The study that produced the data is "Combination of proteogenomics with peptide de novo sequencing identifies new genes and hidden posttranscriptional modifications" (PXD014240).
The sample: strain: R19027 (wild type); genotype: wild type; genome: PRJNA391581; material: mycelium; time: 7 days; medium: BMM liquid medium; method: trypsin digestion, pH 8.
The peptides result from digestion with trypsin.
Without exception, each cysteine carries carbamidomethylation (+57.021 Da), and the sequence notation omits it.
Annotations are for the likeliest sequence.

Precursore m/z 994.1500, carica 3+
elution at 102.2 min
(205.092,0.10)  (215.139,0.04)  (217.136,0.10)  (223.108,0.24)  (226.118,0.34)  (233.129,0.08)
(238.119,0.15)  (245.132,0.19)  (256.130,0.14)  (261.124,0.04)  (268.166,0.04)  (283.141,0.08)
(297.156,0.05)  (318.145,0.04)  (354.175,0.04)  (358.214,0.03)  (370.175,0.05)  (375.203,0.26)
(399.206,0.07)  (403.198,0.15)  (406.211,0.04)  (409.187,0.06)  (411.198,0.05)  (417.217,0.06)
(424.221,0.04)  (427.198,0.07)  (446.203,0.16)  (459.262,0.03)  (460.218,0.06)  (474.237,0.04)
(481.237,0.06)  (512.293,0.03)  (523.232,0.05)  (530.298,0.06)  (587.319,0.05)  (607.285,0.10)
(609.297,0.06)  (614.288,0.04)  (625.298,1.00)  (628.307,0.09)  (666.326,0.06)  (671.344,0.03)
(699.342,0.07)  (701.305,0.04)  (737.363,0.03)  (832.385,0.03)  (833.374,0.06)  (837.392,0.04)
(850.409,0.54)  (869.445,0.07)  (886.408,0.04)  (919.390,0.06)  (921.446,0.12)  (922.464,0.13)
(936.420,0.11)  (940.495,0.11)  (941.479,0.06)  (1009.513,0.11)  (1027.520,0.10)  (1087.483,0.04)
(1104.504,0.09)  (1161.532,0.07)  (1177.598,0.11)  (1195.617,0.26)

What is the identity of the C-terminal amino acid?
Phenylalanine (F)

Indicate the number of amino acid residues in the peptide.
It contains 30 residues.

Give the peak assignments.
215.139 (IT internal), 217.136 (a2), 223.108 (y2), 226.118 (PQ internal), 233.129 (PY-CO internal), 238.119 (ASP-H2O internal), 245.132 (b2), 256.130 (ASP internal), 261.124 (PY internal), 283.141 (PGQ internal), 297.156 (APQ internal), 318.145 (PYG internal), 354.175 (PGQA internal), 358.214 (b3), 370.175 (y3), 403.198 (PTGF internal), 409.187 (y4-H2O), 417.217 (MITA internal), 424.221 (PQPT internal), 427.198 (y4), 446.203 (PYGQ internal), 459.262 (b4), 460.218 (PTGFG internal), 481.237 (PQPTG internal), 512.293 (b5-H2O), 530.298 (b5), 587.319 (b6), 607.285 (y6-H2O), 614.288 (PAPYGQ internal), 625.298 (y6), 628.307 (PQPTGF internal), 832.385 (y8-H2O), 833.374 (y8-NH3), 850.409 (y8), 869.445 (b9), 921.446 (y9), 940.495 (b10), 1009.513 (b11-H2O), 1027.520 (b11), 1177.598 (b13-H2O), 1195.617 (b13)

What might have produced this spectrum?
* LMITAGPGQASPAPYGQTNGFAPQPTGFGF, secure

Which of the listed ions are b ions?
b2, b3, b4, b5, b6, b9, b10, b11 and b13.

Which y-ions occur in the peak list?
y2, y3, y4, y6, y8 and y9.

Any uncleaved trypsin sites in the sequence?
Missed cleavages: none.

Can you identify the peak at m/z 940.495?
m/z 940.495 = b10; the first 10 residues (LMITAGPGQA), charge 1+.